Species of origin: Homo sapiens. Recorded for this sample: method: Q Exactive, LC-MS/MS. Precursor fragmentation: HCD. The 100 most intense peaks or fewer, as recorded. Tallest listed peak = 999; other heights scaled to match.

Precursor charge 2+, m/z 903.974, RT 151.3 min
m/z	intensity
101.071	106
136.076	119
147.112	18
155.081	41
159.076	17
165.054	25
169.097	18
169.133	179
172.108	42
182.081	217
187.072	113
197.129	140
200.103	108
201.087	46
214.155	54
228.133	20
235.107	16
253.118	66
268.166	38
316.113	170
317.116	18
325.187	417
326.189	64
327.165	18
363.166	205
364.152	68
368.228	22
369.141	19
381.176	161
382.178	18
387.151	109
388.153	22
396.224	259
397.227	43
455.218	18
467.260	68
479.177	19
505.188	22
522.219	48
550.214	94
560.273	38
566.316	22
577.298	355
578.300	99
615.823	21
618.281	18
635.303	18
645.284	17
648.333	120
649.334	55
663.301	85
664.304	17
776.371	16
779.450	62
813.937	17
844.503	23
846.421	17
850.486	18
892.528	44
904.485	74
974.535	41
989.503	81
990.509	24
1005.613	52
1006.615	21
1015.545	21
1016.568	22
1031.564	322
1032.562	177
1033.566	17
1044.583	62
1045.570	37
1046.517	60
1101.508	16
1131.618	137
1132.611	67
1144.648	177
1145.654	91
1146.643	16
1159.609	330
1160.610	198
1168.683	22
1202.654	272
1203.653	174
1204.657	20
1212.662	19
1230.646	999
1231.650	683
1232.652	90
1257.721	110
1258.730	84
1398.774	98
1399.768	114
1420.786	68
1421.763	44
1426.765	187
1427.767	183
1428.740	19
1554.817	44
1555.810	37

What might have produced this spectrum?
ADEAYLIGRGLAPVQAY [99%]

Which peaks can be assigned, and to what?
101.071: imm. Q; 136.076: imm. Y; 159.076: a2; 169.097: int. AP; 169.133: int. PV-CO; 172.108: int. QA-CO; 182.081: y1; 187.072: b2; 197.129: int. PV; 200.103: int. QA; 201.087: int. EA; 228.133: int. VQ; 235.107: y2-H2O; 253.118: y2; 268.166: int. APV; 316.113: b3; 317.116: b3 13C; 325.187: int. PVQ; 326.189: int. PVQ 13C; 363.166: y3-H2O; 364.152: y3-NH3; 369.141: b4-H2O; 381.176: y3; 382.178: y3 13C; 387.151: b4; 388.153: b4 13C; 396.224: int. APVQ; 397.227: int. APVQ 13C; 479.177: int. DEAY; 522.219: a5; 550.214: b5; 560.273: y5-NH3; 577.298: y5; 578.300: y5 13C; 615.823: b12++; 635.303: a6; 645.284: b6-H2O; 648.333: y6; 649.334: y6 13C; 663.301: b6; 664.304: b6 13C; 776.371: b7; 974.535: y9; 989.503: b9; 990.509: b9 13C; 1031.564: y10; 1032.562: y10 13C; 1033.566: y10 13C2; 1046.517: b10; 1131.618: a11; 1144.648: y11; 1145.654: y11 13C; 1159.609: b11; 1160.610: b11 13C; 1202.654: a12; 1203.653: a12 13C; 1204.657: a12 13C2; 1230.646: b12; 1231.650: b12 13C; 1232.652: b12 13C2; 1257.721: y12; 1258.730: y12 13C; 1398.774: a14; 1399.768: a14 13C; 1420.786: y13; 1426.765: b14; 1427.767: b14 13C; 1554.817: b15; 1555.810: b15 13C